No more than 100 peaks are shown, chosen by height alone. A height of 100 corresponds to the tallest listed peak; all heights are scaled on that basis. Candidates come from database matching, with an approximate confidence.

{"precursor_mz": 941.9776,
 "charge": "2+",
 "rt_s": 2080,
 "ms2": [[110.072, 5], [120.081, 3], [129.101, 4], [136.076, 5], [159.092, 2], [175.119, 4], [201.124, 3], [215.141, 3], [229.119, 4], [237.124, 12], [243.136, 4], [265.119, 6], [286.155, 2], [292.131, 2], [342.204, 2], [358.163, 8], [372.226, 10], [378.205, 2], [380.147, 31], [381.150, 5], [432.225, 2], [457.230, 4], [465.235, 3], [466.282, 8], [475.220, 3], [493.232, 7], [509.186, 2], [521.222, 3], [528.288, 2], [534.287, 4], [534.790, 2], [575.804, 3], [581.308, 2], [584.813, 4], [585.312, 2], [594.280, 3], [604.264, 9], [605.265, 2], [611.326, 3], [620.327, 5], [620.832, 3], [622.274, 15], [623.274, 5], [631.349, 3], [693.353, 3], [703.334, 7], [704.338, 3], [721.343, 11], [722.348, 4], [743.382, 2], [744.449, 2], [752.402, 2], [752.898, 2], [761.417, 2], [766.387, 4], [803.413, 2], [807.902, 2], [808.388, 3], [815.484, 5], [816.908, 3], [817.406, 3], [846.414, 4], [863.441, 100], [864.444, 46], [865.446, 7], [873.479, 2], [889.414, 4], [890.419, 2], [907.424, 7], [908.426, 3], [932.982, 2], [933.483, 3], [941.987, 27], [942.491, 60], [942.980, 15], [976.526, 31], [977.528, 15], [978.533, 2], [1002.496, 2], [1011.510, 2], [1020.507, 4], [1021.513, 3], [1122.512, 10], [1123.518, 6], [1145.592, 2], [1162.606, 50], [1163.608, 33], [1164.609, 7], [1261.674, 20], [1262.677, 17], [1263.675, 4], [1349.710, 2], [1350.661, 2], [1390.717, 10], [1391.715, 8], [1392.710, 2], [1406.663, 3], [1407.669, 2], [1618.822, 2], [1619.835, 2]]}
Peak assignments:
mz,ion
136.076,imm. Y
159.092,imm. W
175.119,y1
201.124,DL-CO internal
229.119,DL internal
237.124,a2
243.136,LE internal
265.119,b2
286.155,VW internal
342.204,LEV internal
358.163,DLE internal
380.147,b3
381.150,b3+i
432.225,y7²⁺
457.230,DLEV internal
465.235,a4
466.282,y3
475.220,b4-H2O
493.232,b4
528.288,LEVW internal
581.308,y4
594.280,a5
604.264,b5-H2O
605.265,b5-H2O+i
622.274,b5
623.274,b5+i
693.353,a6
703.334,b6-H2O
704.338,b6-H2O+i
721.343,b6
722.348,b6+i
752.402,y12²⁺
752.898,y12²⁺+i
766.387,y6
846.414,y7-NH3
863.441,y7
864.444,y7+i
865.446,y7+2i
889.414,b7-H2O
890.419,b7-H2O+i
907.424,b7
908.426,b7+i
976.526,y8
977.528,y8+i
978.533,y8+2i
1002.496,b8-H2O
1020.507,b8
1021.513,b8+i
1162.606,y9
1261.674,y10
1262.677,y10+i
1263.675,y10+2i
1390.717,y11
1391.715,y11+i
1392.710,y11+2i
1618.822,y13
1619.835,y13+i
Top hit: TYDLEVWLPGQDKYR, 99%
Mods: none | Chemical formula: C87H127N21O26 | Monoisotopic mass: 1881.9261 Da | Error: +7.7 ppm | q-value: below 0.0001 | Taxon: Nitratidesulfovibrio vulgaris | Observed mass: 1881.941 Da
Probably co-isolated: TLYVGNLPFSASEDDVR/2 at m/z 941.97, with b2 215.141, b3 378.205, b7 761.417, y10 1122.512, b11 1163.608, y13 1406.663

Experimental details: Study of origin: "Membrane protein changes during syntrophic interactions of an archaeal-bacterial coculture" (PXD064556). The study's record names Nitratidesulfovibrio vulgaris str. Hildenborough and Methanococcus maripaludis S2. Recorded for this sample: material: whole cells; medium: CCMA medium, anaerobic, 37 °C; time: stationary phase. Enzyme: trypsin. Instrument: Orbitrap Exploris 480, HCD.